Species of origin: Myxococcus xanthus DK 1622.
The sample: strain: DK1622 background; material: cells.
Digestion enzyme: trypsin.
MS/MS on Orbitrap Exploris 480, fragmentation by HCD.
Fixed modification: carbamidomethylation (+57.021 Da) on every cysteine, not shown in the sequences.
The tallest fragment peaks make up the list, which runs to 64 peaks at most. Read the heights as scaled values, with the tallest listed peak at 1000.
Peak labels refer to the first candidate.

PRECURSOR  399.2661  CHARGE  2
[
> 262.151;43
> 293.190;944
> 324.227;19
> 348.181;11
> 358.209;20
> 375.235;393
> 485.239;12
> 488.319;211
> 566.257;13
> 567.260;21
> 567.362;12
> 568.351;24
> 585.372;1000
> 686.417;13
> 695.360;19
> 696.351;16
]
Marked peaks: y5 = 585.372 | y5++ = 293.190 | y3 = 375.235 | y4 = 488.319 | y2 = 262.151 | y5-NH3 = 568.351 | y3-NH3 = 358.209 | int. IPI = 324.227 | y5-H2O = 567.362
Proposed peptides:
  VIPIISR (confident)
Modifications: none | Precursor error: +0.7 ppm | Share of listed intensity explained: 96% | Bond coverage: 4 of 6 | Residues whose order the peaks leave open: V1-I2, S6-R7